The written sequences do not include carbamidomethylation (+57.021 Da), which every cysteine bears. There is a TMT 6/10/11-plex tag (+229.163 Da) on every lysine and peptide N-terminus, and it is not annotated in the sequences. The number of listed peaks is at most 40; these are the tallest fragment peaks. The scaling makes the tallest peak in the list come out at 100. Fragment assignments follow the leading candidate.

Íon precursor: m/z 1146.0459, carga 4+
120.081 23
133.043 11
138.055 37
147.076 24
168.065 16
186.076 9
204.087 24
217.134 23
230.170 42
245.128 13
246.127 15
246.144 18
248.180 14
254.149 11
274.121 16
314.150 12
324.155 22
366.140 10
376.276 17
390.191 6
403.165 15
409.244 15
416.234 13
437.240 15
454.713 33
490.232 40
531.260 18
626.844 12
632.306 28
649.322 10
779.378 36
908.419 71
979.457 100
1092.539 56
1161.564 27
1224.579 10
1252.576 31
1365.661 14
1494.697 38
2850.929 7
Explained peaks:
147.076  y1 +Q
246.144  y2 +V
416.234  b2 +AD
531.260  b3 +D
632.306  b4 +T
779.378  b5 +F
908.419  b6 +E
979.457  b7 +A
1092.539  b8 +L
1252.576  b9 +C
1365.661  b10 +I
1494.697  b11 +E
1224.579  a9
217.134  int PF-CO
245.128  int PF
246.127  int LC-CO
274.121  int LC
324.155  int PPE
403.165  int CIE
437.240  int PPEL
649.322  int PPELPD
120.081  imm. F
133.043  imm. C(cam)
230.170  whole tag
Shortlist:
  ADDTFEALCIEPFSSPPELPDVM[Oxidation]KPQDSGSSANEQAVQ [fairly high]
Modified residues: oxidation on M23
Calculated mass: 4580.1617 Da
Matched intensity: 69%
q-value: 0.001
Species: Homo sapiens
Observed mass: 4580.154 Da

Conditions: Derived from Homo sapiens. The proteins underwent trypsin digestion. How were the spectra acquired? On Q Exactive, using HCD.